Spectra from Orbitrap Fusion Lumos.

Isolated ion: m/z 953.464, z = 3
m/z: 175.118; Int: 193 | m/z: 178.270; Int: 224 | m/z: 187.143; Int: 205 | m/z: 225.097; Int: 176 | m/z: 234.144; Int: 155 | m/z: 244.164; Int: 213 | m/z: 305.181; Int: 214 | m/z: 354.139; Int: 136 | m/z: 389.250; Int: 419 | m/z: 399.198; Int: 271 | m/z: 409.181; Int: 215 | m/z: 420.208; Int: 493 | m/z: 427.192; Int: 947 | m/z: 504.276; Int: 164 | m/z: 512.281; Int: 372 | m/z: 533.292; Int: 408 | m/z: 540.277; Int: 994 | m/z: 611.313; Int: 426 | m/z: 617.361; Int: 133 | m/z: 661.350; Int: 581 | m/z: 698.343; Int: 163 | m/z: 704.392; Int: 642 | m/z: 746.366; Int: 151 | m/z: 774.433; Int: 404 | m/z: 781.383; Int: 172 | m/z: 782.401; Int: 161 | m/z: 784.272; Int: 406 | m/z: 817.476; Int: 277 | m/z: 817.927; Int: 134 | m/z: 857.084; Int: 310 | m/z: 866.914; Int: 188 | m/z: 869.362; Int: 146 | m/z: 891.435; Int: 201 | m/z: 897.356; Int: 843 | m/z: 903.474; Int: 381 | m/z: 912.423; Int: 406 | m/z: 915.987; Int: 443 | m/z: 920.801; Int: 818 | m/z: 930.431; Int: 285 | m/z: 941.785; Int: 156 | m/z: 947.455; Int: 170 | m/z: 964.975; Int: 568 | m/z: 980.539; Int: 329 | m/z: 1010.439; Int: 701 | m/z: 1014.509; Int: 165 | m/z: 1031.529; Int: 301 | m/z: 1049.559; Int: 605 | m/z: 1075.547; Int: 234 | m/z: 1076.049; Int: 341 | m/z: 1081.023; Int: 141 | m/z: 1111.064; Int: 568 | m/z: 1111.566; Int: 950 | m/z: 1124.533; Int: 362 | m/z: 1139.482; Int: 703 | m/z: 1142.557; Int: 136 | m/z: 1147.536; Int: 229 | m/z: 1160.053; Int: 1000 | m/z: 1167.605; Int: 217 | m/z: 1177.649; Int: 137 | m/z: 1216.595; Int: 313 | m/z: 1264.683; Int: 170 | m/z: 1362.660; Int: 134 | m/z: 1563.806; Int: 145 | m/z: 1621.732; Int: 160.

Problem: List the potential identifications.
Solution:
  STTHIASTMPVAGNQSKS[Phospho]YISLDTLR (high, 99%)

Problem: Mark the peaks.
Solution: 175.12 y1, 389.25 y3, 399.20 a4, 409.18 b4-H2O, 427.19 b4, 504.28 y4, 512.28 a5, 540.28 b5, 611.31 b6, 617.36 y5, 698.34 b7, 704.39 y6, 781.38 b8-H2O, 782.40 y14-H3PO4²⁺, 817.48 y7, 817.93 y15-H3PO4²⁺, 857.08 y23³⁺, 866.91 y15²⁺, 912.42 b9-H2O, 915.99 y17-H3PO4²⁺, 920.80 parent-H3PO4³⁺, 930.43 b9, 947.46 parent-H2O³⁺, 964.98 y17²⁺, 980.54 y8, 1049.56 y9-H3PO4, 1075.55 y20-H3PO4²⁺, 1076.05 y20-H3PO4²⁺ M+1, 1081.02 y19²⁺, 1111.06 y21-H3PO4²⁺, 1111.57 y21-H3PO4²⁺ M+1, 1124.53 y20²⁺, 1147.54 y9, 1160.05 y21²⁺, 1167.61 y22-H3PO4²⁺, 1177.65 y10-H3PO4, 1216.60 y22²⁺, 1264.68 y11-H3PO4, 1362.66 y11, 1563.81 y14-H3PO4